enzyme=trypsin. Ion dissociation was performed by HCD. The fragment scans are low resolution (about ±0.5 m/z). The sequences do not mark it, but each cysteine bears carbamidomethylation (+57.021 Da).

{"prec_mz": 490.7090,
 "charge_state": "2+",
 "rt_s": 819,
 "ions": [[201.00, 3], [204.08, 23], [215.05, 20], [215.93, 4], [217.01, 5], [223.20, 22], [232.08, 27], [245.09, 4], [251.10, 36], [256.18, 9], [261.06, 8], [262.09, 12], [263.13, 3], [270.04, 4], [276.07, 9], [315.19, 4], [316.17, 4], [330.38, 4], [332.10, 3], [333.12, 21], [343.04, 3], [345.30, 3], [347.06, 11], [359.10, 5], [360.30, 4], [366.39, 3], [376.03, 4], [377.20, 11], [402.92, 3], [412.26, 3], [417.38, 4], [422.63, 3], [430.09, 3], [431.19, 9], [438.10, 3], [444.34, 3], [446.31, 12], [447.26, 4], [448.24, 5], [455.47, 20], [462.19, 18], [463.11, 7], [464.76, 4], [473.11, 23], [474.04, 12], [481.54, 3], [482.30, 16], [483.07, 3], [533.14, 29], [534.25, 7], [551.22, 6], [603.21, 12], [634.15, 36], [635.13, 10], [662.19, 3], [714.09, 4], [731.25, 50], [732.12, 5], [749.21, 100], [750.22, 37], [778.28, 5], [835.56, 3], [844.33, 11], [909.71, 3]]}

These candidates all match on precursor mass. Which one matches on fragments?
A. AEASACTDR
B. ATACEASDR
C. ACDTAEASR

The answer is C, ACDTAEASR. Matched b and y ions by option: 7 for A, 5 for B and 11 for C.

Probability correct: 99%
Peak labels:
204.08	a2
232.08	b2
245.09	y2-NH3
262.09	y2
315.19	y3-H2O
316.17	y3-NH3
333.12	y3
347.06	b3
430.09	b4-H2O
446.31	y8-H2O++
448.24	b4
455.47	y8++
462.19	y4
463.11	y4 iso1
533.14	y5
534.25	y5 iso1
634.15	y6
635.13	y6 iso1
749.21	y7
750.22	y7 iso1
778.28	a8